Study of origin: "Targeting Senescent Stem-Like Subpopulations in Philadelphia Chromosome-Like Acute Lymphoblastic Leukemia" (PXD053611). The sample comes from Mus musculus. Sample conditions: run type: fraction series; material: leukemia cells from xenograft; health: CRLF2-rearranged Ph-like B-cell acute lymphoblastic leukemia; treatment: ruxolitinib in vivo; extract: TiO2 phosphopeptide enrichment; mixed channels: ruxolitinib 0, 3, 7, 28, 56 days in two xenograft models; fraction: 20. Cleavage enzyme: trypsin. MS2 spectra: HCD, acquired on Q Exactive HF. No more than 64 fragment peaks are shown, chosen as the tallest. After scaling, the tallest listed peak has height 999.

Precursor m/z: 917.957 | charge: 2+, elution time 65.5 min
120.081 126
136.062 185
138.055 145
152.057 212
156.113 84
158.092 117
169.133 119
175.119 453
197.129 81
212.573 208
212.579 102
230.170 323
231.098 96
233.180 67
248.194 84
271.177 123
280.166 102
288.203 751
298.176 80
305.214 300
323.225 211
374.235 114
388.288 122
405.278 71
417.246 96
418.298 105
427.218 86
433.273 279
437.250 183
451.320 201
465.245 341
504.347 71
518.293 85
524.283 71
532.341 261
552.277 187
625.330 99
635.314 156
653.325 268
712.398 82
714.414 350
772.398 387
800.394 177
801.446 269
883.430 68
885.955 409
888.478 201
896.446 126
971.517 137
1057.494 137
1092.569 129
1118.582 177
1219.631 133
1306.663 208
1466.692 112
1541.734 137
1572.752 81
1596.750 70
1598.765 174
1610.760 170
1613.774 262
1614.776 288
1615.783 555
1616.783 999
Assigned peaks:
175.119	y1
288.203	y2
417.246	y3
518.293	y4
714.414	y6
801.446	y7
888.478	y8
465.245	b1
552.277	b2
653.325	b3
800.394	b4
158.092	y1-17
271.177	y2-17
971.517	y9-64
1118.582	y10-64
1219.631	y11-64
1306.663	y12-64
635.314	b3-18
883.430	b5-64
1057.494	b7-64
437.250	a1
524.283	a2
625.330	a3
772.398	a4
885.955	parent-64^2+
280.166	int PVT-18
298.176	int PVT
427.218	int PVTE
120.081	immonium F
305.214	intact tag
ID: [TMTpro]-C[Carbamidomethyl]STFM[Oxidation]SSPVTELR
Conf.: confident
Other contenders: -
PTMs: a TMTpro tag on the N-terminus, carbamidomethylation on C1 and oxidation on M5; Molecular formula: C71[13C]7H128N18[15N]2O26S2; Theoretical neutral mass: 1833.8926 Da; Intensity explained: 50%; Backbone bonds with an ion: 11 of 12; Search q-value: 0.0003; Observed mass: 1833.899 Da